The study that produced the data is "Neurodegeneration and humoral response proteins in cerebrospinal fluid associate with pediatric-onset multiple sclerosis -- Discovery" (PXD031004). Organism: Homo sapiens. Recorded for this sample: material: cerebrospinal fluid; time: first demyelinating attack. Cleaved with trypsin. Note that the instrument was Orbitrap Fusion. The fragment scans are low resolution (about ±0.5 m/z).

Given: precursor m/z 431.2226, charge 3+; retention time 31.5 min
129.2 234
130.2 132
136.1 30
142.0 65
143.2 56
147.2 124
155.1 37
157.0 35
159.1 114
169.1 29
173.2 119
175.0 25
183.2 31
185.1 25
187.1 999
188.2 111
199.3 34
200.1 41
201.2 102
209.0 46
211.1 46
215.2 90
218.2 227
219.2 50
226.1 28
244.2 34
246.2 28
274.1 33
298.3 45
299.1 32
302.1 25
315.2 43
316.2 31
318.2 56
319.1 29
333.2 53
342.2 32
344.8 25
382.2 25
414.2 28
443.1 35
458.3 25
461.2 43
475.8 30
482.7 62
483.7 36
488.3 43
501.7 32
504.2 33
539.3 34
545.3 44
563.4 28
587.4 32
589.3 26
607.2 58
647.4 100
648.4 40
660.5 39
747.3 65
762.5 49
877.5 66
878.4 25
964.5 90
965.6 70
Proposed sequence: TILSDDWKDAK
Probability correct: 0.90
Could also be: DAMNLSGRRGSK, 0.05
The evidence is split between these peptides.
Modifications: none | Theoretical neutral mass: 1290.6456 Da | Precursor mass error: +0.3 ppm
Explained peaks for the first candidate:
ion	m/z
y1	147.2
y2	218.2
y3	333.2
y5	647.4
y6	762.5
y7	877.5
y8	964.5
y9^2	539.3
b2	215.2
y1-H2O	129.2
y2-NH3	201.2
a2	187.1
imm. W	159.1
y5 iso1	648.4
y7 iso1	878.4
y8 iso1	965.6